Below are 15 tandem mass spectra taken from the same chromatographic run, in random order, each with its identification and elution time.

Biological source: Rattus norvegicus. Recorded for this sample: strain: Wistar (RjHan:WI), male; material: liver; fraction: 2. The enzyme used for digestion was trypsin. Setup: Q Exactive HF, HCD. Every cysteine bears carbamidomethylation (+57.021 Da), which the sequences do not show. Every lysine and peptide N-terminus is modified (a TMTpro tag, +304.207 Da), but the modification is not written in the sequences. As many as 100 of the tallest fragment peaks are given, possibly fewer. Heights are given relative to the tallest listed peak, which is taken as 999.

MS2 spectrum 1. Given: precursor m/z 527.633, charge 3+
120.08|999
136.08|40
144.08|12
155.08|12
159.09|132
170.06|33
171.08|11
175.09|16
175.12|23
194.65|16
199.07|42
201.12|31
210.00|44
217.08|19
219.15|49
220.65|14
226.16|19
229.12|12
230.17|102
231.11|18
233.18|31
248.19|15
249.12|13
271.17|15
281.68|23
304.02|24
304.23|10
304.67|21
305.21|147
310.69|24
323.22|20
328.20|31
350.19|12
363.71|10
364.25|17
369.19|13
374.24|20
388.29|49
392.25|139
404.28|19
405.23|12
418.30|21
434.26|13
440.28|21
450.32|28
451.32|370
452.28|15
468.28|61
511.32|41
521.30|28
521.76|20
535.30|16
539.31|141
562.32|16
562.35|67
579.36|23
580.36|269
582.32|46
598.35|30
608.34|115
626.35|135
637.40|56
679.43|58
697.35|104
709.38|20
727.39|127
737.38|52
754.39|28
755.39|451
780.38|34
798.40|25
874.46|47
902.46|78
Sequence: SFSEFVEK
How sure: 99%
Marked peaks:
- 120.08: immonium F
- 755.39: b4
- 451.32: y1
- 580.36: y2
- 305.21: cleaved tag
- 539.31: b2
- 392.25: b1
- 626.35: b3
- 727.39: a4
- 608.34: b3-H2O
- 902.46: b5
- 562.35: y2-H2O
- 679.43: y3
- 737.38: b4-H2O
- 874.46: a5
- 199.07: SE-H2O internal
- 511.32: a2
- 201.12: VE-CO internal
- 598.35: a3
- 521.30: b2-H2O
- 281.68: y2-H2O(2+)
- 217.08: SE internal
- 226.16: y1(2+)
- 364.25: a1
- 229.12: VE internal
Elution time: 77.0 minutes

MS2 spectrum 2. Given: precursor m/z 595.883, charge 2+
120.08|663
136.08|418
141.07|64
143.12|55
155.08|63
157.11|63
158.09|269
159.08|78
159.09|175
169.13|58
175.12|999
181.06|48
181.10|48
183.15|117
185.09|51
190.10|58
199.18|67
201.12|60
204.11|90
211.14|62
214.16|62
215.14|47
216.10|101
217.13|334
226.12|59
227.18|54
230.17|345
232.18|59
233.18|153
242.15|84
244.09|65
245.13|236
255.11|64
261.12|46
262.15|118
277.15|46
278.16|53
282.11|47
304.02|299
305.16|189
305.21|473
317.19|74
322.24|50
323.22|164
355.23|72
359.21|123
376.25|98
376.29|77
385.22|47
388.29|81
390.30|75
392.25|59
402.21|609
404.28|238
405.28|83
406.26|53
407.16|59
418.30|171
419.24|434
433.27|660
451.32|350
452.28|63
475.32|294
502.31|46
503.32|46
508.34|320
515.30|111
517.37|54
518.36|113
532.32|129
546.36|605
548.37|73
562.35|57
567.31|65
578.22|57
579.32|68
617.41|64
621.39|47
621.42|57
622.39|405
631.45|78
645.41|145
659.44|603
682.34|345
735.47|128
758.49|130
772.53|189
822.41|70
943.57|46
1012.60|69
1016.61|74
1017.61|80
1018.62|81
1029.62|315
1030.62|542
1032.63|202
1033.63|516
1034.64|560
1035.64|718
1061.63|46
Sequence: QILLPFR
How sure: 98%
Marked peaks:
- 175.12: y1
- 120.08: immonium F
- 433.27: b1
- 402.21: y3-NH3
- 546.36: b2
- 659.44: b3
- 305.21: cleaved tag
- 419.24: y3
- 158.09: y1-NH3
- 305.16: y2-NH3
- 772.53: b4
- 645.41: y5
- 758.49: y6
- 532.32: y4
- 518.36: a2
- 515.30: y4-NH3
- 405.28: a1
- 631.45: a3
- 157.11: y1-H2O
Elution time: 83.9 minutes

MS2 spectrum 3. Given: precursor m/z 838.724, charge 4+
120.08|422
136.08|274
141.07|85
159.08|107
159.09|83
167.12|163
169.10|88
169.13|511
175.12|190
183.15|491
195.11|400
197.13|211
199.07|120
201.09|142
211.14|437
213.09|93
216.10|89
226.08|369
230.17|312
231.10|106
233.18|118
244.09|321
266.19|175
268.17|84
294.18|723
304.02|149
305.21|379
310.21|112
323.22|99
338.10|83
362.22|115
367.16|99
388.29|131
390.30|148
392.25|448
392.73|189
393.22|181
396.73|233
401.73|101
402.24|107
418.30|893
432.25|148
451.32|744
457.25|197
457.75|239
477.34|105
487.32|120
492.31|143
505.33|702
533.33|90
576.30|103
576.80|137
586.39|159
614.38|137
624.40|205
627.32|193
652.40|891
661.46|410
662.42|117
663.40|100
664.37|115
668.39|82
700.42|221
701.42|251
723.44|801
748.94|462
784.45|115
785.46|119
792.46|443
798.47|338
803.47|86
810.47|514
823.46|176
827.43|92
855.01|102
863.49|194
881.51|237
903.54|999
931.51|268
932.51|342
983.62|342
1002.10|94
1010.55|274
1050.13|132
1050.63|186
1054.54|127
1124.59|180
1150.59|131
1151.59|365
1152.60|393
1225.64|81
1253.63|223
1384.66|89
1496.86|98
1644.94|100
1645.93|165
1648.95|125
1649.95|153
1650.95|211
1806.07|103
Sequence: SLFASAENEPPVPLVGNWRPPQPIK
How sure: 99%
Marked peaks:
- 903.54: y13(2+)
- 652.40: b3
- 723.44: b4
- 451.32: y1
- 294.18: PPV internal
- 505.33: b2
- 810.47: b5
- 169.13: PV-CO internal
- 183.15: PL-CO internal
- 748.94: y10(2+)
- 392.25: b1
- 792.46: b5-H2O
- 211.14: PL internal
- 120.08: immonium F
- 661.46: y3
- 195.11: PP internal
- 305.21: cleaved tag
- 226.08: EN-H2O internal
- 983.62: y6
- 798.47: y11(2+)
- 244.09: EN internal
- 1010.55: b7
- 881.51: b6
- 1253.63: b9
- 700.42: y16(3+)
- 197.13: PV internal
- 624.40: a3
- 863.49: b6-H2O
- 1050.63: y16(2+) iso1
- 1124.59: b8
- 167.12: PP-CO internal
- 492.31: y6(2+)
- 201.09: AE internal
- 1050.13: y16(2+)
- 487.32: b2-H2O
- 310.21: VPL internal
- 159.08: AS internal
- 477.34: a2
- 1806.07: y13
- 855.01: y12(2+)
- 663.40: y8(2+)
- 1496.86: y10
- 216.10: EN-CO internal
- 141.07: AS-H2O internal
- 159.09: immonium W
- 1225.64: a9
Elution time: 103.1 minutes

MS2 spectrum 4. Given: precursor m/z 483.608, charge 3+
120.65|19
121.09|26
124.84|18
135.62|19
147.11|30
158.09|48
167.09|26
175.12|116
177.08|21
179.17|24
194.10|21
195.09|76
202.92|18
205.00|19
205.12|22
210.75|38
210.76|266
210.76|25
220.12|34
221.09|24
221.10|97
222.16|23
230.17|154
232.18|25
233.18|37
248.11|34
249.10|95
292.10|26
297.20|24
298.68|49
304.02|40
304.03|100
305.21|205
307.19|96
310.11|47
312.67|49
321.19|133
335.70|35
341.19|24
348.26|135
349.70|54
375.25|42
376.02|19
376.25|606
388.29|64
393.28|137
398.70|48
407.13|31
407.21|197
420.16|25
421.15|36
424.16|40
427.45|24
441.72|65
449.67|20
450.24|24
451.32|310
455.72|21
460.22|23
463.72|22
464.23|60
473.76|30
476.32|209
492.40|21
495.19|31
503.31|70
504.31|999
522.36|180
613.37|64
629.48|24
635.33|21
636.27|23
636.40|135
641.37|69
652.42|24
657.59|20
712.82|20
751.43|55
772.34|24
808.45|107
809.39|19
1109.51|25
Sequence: AQHGDNAK
How sure: 99%
Marked peaks:
- 504.31: b2
- 376.25: b1
- 451.32: y1
- 476.32: a2
- 305.21: cleaved tag
- 407.21: b5(2+)
- 522.36: y2
- 636.40: y3
- 348.26: a1
- 321.19: b3(2+)
- 808.45: y5
- 195.09: HG internal
- 641.37: b3
- 613.37: a3
- 464.23: b6(2+)
- 751.43: y4
- 349.70: b4(2+)
- 312.67: b3-NH3(2+)
- 398.70: b5-NH3(2+)
- 310.11: HGD internal
- 424.16: HGDN internal
- 167.09: HG-CO internal
- 341.19: b4-NH3(2+)
- 455.72: b6-NH3(2+)
Elution time: 19.3 minutes

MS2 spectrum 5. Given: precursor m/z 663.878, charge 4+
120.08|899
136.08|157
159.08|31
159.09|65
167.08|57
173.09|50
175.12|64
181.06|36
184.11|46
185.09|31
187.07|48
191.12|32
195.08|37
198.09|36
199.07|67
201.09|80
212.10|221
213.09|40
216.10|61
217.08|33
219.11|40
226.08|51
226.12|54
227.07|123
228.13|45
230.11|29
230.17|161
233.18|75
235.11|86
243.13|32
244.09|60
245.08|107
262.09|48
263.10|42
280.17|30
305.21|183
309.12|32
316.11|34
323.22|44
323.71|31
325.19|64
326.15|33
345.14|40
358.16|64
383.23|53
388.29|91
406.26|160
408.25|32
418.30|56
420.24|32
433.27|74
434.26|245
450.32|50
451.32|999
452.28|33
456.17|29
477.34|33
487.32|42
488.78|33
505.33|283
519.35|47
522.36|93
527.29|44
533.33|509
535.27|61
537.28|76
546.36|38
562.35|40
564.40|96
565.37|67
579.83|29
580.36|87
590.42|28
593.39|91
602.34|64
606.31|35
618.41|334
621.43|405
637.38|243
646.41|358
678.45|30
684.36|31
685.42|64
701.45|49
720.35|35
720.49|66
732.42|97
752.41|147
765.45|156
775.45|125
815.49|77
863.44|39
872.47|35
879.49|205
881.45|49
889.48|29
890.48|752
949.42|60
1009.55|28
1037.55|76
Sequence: TVLM[Oxidation]NPNIASVQTNEVGLK
How sure: 99%
Marked peaks:
- 451.32: y1
- 621.43: y3
- 618.41: b3
- 505.33: b2
- 879.49: b5
- 305.21: cleaved tag
- 406.26: b1
- 765.45: b4
- 564.40: y2
- 815.49: b5-CH4SO
- 720.49: y4
- 325.19: PNI internal
- 701.45: b4-CH4SO
- 487.32: b2-H2O
- 345.14: TNE internal
- 326.15: NPN internal
- 477.34: a2
- 590.42: a3
Probably mixed in: EVLEDFAEDGEK/3 at m/z 663.68, with b2 533.33, y2 580.36, y3 637.38, b3 646.41, y4 752.41, b4 775.45, y5 881.45, b5 890.48, b6 1037.55
Elution time: 83.8 minutes

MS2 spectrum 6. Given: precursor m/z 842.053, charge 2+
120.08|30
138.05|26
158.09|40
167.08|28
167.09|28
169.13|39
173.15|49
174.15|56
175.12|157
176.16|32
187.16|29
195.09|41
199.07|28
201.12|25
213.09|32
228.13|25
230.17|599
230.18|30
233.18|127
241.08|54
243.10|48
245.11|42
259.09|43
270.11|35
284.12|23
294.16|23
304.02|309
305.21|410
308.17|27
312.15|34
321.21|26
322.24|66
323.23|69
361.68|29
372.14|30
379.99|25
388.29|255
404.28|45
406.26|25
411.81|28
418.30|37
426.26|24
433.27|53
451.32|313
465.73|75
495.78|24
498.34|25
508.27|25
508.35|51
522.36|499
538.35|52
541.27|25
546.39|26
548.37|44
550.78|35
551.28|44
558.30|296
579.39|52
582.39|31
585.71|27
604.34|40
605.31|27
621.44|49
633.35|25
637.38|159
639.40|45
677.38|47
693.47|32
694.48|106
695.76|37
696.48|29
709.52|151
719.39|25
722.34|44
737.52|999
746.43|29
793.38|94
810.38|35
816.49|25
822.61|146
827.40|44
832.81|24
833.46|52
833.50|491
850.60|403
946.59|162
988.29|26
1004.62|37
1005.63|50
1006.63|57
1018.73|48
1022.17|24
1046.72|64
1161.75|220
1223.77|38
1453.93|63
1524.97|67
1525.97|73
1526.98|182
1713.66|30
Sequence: KLPVDAK
How sure: 95%
Marked peaks:
- 737.52: b1
- 522.36: y2
- 833.50: y5
- 305.21: cleaved tag
- 850.60: b2
- 451.32: y1
- 1161.75: b5
- 946.59: y6
- 637.38: y3
- 709.52: a1
- 822.61: a2
- 1046.72: b4
- 1018.73: a4
- 312.15: PVD internal
Elution time: 53.6 minutes

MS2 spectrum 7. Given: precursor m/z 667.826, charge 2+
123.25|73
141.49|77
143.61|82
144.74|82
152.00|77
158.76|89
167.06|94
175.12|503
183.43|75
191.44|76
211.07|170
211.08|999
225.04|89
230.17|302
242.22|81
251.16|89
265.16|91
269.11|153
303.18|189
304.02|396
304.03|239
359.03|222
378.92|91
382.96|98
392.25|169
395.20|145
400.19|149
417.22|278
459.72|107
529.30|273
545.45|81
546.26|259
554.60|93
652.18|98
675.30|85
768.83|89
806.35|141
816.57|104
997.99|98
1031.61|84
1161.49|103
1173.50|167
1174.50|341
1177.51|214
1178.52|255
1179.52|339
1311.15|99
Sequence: SHMEENQR
How sure: 99%
Marked peaks:
- 175.12: y1
- 417.22: y3
- 529.30: b2
- 546.26: y4
- 303.18: y2
- 392.25: b1
- 400.19: y3-NH3
- 395.20: b4(2+)
- 806.35: y6
- 459.72: b5(2+)
- 675.30: y5
Elution time: 15.4 minutes

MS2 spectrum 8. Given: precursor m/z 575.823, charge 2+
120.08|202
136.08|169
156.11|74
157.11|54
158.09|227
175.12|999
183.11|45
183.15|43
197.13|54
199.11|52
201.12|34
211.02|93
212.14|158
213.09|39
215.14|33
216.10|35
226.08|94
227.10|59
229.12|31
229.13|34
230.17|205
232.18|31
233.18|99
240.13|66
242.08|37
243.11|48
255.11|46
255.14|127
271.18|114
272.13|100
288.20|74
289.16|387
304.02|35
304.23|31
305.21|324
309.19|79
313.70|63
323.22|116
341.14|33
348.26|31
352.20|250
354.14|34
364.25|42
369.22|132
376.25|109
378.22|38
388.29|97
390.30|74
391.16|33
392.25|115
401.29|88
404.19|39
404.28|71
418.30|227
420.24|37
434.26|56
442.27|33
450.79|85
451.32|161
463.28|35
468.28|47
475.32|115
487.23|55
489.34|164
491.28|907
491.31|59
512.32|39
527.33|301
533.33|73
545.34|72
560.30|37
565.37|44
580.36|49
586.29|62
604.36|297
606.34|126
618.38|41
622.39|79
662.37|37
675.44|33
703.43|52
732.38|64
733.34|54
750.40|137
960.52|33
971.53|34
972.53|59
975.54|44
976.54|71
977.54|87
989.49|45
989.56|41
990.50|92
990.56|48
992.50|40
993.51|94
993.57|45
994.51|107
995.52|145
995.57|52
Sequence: IGFCPPR
How sure: 90%
Marked peaks:
- 175.12: y1
- 305.21: cleaved tag
- 352.20: y3-NH3
- 418.30: b1
- 158.09: y1-NH3
- 120.08: immonium F
- 369.22: y3
- 255.14: y2-NH3
- 475.32: b2
- 622.39: b3
- 390.30: a1
- 157.11: y1-H2O
- 733.34: y6
Elution time: 59.0 minutes

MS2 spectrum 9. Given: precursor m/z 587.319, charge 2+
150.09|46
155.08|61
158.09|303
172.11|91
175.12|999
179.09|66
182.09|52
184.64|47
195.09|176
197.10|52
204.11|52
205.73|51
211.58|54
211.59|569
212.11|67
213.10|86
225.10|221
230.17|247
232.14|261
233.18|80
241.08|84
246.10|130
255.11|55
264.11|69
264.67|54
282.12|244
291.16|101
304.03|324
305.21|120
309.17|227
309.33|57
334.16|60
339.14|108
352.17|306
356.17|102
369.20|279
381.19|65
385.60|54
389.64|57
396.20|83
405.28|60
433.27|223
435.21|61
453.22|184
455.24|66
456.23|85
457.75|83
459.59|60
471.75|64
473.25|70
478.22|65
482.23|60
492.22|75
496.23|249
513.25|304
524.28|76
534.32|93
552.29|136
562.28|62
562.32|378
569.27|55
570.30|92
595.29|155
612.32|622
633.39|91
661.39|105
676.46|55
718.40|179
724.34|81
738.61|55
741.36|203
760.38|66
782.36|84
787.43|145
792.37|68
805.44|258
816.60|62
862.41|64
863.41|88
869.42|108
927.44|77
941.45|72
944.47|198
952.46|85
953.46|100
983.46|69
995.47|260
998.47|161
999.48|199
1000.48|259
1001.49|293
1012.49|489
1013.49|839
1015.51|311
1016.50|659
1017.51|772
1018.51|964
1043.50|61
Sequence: QEVGSHGR
How sure: 99%
Marked peaks:
- 175.12: y1
- 612.32: y6
- 562.32: b2
- 352.17: y3-NH3
- 513.25: y5
- 158.09: y1-NH3
- 369.20: y3
- 232.14: y2
- 805.44: b5
- 496.23: y5-NH3
- 282.12: GSH internal
- 433.27: b1
- 741.36: y7
- 718.40: b4
- 595.29: y6-NH3
- 787.43: b5-H2O
- 305.21: cleaved tag
- 339.14: GSHG internal
- 661.39: b3
- 534.32: a2
- 633.39: a3
- 456.23: y4
- 724.34: y7-NH3
- 264.11: GSH-H2O internal
- 381.19: VGSH internal
- 471.75: b6(2+)
- 405.28: a1
Elution time: 14.4 minutes

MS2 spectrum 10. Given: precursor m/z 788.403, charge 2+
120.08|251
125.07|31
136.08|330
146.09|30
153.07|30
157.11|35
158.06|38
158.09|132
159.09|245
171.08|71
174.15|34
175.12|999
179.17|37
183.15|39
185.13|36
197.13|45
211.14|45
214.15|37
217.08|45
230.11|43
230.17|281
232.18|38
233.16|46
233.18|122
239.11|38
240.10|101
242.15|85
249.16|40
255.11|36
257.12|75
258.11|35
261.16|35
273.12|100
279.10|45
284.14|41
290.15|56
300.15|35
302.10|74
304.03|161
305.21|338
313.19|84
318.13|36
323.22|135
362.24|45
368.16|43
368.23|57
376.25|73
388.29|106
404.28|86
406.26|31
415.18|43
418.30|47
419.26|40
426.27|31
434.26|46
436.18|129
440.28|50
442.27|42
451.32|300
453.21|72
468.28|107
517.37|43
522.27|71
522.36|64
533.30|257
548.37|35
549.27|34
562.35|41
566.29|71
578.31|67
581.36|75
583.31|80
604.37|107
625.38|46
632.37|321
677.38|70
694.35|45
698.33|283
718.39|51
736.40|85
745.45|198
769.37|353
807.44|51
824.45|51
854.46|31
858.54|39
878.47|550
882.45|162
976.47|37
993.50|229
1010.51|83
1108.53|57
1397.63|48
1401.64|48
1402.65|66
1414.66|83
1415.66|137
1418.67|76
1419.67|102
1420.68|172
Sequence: YDDAIQLYDR
How sure: 99%
Marked peaks:
- 175.12: y1
- 878.47: y7
- 769.37: b4
- 305.21: cleaved tag
- 136.08: immonium Y
- 698.33: b3
- 993.50: y8
- 882.45: b5
- 158.09: y1-NH3
- 436.18: y3-NH3
- 468.28: b1
- 273.12: y2-NH3
- 313.19: AIQ internal
- 1010.51: b6
- 583.31: b2
- 302.10: DDA internal
- 453.21: y3
- 566.29: y4
- 1108.53: y9
- 290.15: y2
- 807.44: y6
- 440.28: a1
- 694.35: y5
- 415.18: DDAI internal
- 976.47: y8-NH3
- 300.15: DAI internal
- 157.11: y1-H2O
- 549.27: y4-NH3
- 426.27: AIQL internal
- 854.46: a5
Probably mixed in: GGNVLITDTWISM[Oxidation]GQEDEKK/4 at m/z 788.18, with b2 419.26, y1 451.32, b3 533.30, b4 632.37, b5 745.45, b6 858.54
Elution time: 73.0 minutes

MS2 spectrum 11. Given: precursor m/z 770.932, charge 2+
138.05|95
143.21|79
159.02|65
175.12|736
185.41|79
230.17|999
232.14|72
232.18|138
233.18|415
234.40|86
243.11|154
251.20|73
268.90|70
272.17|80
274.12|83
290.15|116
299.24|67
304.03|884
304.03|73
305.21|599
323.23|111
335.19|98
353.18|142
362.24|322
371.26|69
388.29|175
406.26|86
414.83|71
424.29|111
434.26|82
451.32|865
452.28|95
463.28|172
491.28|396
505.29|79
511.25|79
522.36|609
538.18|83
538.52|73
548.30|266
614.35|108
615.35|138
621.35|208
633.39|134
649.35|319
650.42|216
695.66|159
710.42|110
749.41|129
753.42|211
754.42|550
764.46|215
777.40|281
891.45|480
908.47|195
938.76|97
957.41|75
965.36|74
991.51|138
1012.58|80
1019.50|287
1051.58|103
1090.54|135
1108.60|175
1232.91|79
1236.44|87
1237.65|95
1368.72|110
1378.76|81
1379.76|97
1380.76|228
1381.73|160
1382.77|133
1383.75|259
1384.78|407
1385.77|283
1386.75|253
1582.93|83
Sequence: GEGTQNQAK
How sure: 99%
Marked peaks:
- 451.32: y1
- 522.36: y2
- 305.21: cleaved tag
- 891.45: b6
- 491.28: b2
- 362.24: b1
- 649.35: b4
- 1019.50: b7
- 777.40: b5
- 548.30: b3
- 650.42: y3
- 764.46: y4
- 621.35: a4
- 463.28: a2
- 991.51: a7
- 1090.54: b8
- 633.39: y3-NH3
- 749.41: a5
Elution time: 27.6 minutes

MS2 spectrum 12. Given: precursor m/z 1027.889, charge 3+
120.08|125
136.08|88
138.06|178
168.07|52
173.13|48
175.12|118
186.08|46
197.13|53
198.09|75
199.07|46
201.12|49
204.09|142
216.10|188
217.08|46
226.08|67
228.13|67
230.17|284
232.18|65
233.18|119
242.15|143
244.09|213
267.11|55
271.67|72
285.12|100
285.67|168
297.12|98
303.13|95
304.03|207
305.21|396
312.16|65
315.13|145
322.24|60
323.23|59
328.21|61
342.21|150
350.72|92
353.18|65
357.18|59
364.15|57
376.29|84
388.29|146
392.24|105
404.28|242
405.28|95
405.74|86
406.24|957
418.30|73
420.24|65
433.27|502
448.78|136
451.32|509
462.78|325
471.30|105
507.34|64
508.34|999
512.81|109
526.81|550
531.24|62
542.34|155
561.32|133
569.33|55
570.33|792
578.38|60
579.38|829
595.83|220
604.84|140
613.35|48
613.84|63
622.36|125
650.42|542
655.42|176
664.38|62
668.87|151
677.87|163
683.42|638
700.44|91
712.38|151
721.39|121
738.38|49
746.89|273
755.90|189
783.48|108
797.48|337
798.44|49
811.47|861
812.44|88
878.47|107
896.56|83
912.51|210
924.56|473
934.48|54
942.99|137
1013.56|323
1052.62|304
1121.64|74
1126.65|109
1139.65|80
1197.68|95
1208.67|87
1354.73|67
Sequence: QHLQIQSSQSSLNEAITDFAAGK
How sure: 99%
Marked peaks:
- 508.34: y2
- 406.24: b4(2+)
- 811.47: b4
- 579.38: y3
- 570.33: b2
- 683.42: b3
- 526.81: b6(2+)
- 650.42: y4
- 451.32: y1
- 433.27: b1
- 924.56: b5
- 305.21: cleaved tag
- 797.48: y5
- 462.78: b5(2+)
- 1013.56: y7
- 1052.62: b6
- 244.09: NE internal
- 912.51: y6
- 755.90: b11-H2O(2+)
- 216.10: QS internal
- 655.42: a3
- 285.67: b2(2+)
- 677.87: b9(2+)
- 542.34: a2
- 712.38: b10-H2O(2+)
- 668.87: b9-H2O(2+)
- 342.21: b3(2+)
- 315.13: NEA internal
- 242.15: LQ internal
- 604.84: b8-H2O(2+)
- 942.99: b14(2+)
- 561.32: b7-H2O(2+)
- 120.08: immonium F
- 721.39: b10(2+)
- 1126.65: y8
- 783.48: a4
- 878.47: b13(2+)
- 285.12: QSS-H2O internal
- 297.12: NEA-H2O internal
- 1197.68: y9
- 303.13: QSS internal
- 405.28: a1
- 812.44: b12-H2O(2+)
- 1208.67: b8-H2O
- 896.56: a5
- 1139.65: b7
- 198.09: QS-H2O internal
- 1121.64: b7-H2O
- 1354.73: b9
- 228.13: LN internal
- 226.08: NE-H2O internal
- 613.84: b8(2+)
- 357.18: LNE internal
- 364.15: TDF internal
- 934.48: b14-NH3(2+)
- 201.12: SL internal
- 173.13: SL-CO internal
- 199.07: TD-H2O internal
- 217.08: TD internal
Elution time: 89.6 minutes

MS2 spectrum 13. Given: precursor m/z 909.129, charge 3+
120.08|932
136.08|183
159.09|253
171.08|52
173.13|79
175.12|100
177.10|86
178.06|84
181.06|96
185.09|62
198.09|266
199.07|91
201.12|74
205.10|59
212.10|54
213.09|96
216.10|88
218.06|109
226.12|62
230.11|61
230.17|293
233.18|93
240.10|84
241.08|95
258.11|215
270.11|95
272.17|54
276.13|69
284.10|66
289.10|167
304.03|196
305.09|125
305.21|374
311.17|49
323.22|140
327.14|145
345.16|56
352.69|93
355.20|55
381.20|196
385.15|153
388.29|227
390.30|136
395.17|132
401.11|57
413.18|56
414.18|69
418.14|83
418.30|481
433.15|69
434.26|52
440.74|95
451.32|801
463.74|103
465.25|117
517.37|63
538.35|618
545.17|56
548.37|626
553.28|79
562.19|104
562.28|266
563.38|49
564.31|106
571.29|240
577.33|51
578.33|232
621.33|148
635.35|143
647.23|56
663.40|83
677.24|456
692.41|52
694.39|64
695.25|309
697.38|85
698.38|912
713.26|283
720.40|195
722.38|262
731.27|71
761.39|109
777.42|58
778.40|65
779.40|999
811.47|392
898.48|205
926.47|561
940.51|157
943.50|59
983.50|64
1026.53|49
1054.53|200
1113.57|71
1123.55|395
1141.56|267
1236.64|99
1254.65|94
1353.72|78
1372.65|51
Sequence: LCGSGFQSIVSGCQEICSK
How sure: 99%
Marked peaks:
- 779.40: b5
- 120.08: immonium F
- 698.38: y3
- 451.32: y1
- 538.35: y2
- 926.47: b6
- 418.30: b1
- 1123.55: b8-H2O
- 811.47: y4
- 305.21: cleaved tag
- 1141.56: b8
- 198.09: QS-H2O internal
- 722.38: b4
- 578.33: b2
- 258.11: QE internal
- 898.48: a6
- 1054.53: b7
- 289.10: CQ internal
- 940.51: y5
- 635.35: b3
- 390.30: a1
- 305.09: CGS internal
- 761.39: b5-H2O
- 218.06: CG internal
- 1236.64: b9-H2O
- 1254.65: b9
- 216.10: QS internal
- 177.10: GF-CO internal
- 240.10: QE-H2O internal
- 418.14: CQE internal
- 173.13: SI-CO internal
- 1353.72: b10
- 201.12: SI internal
- 1113.57: a8
- 433.15: SGCQ internal
- 276.13: FQ internal
- 694.39: a4
- 230.11: QE-CO internal
- 205.10: GF internal
- 1372.65: y9
- 1026.53: a7
Elution time: 87.8 minutes

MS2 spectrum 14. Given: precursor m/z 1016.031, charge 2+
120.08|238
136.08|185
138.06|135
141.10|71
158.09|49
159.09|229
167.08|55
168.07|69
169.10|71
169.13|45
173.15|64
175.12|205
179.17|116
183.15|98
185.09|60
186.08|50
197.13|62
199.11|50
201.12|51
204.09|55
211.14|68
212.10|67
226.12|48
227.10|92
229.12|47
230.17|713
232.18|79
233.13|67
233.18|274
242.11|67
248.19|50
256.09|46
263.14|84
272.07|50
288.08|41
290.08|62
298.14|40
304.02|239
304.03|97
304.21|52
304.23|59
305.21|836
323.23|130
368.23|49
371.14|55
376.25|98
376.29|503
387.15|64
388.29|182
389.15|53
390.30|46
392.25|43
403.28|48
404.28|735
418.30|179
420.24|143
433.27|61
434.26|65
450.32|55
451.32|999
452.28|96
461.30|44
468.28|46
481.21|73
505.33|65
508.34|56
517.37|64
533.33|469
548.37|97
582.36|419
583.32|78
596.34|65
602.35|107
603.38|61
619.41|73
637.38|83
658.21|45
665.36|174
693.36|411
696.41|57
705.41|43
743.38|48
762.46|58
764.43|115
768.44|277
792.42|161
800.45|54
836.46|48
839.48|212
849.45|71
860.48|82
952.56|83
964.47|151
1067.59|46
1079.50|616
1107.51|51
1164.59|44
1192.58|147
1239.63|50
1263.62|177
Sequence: VECVGDDIAWMK
How sure: 99%
Marked peaks:
- 451.32: y1
- 305.21: cleaved tag
- 404.28: b1
- 1079.50: b7
- 376.29: a1
- 533.33: b2
- 582.36: y2
- 693.36: b3
- 768.44: y3
- 159.09: immonium W
- 839.48: y4
- 1263.62: b9
- 665.36: a3
- 792.42: b4
- 964.47: b6
- 1192.58: b8
- 764.43: a4
- 952.56: y5
- 849.45: b5
- 505.33: a2
- 387.15: VGDD internal
- 290.08: EC internal
- 371.14: ECV-H2O internal
- 389.15: ECV internal
- 201.12: DI-CO internal
- 1239.63: y8
- 272.07: EC-H2O internal
- 229.12: DI internal
- 1067.59: y6
- 1164.59: a8
- 288.08: GDD internal
Elution time: 93.0 minutes

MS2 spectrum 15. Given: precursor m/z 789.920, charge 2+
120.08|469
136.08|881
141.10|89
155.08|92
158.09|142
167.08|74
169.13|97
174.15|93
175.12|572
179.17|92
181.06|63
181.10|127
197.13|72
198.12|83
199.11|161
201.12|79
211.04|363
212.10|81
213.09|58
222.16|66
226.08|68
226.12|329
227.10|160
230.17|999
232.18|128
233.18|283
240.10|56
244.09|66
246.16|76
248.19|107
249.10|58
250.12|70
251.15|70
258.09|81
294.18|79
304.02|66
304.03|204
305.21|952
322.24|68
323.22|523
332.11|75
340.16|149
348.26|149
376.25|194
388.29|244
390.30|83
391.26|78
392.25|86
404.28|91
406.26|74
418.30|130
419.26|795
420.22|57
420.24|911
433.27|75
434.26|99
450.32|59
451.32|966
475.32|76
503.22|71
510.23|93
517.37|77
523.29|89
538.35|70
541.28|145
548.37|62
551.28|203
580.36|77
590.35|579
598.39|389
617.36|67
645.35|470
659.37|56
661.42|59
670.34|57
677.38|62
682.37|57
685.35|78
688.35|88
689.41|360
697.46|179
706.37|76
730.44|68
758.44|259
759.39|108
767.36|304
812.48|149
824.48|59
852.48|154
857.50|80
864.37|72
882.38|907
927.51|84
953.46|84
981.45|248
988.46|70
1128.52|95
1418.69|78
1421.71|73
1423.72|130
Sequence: DMTDDVFK
How sure: 99%
Marked peaks:
- 451.32: y1
- 305.21: cleaved tag
- 420.24: b1
- 882.38: b5
- 120.08: immonium F
- 598.39: y2
- 767.36: b4
- 981.45: b6
- 551.28: b2
- 697.46: y3
- 812.48: y4
- 1128.52: b7
- 523.29: a2
- 392.25: a1
- 953.46: a6
- 927.51: y5
- 332.11: TDD internal
- 864.37: b5-H2O
Elution time: 73.6 minutes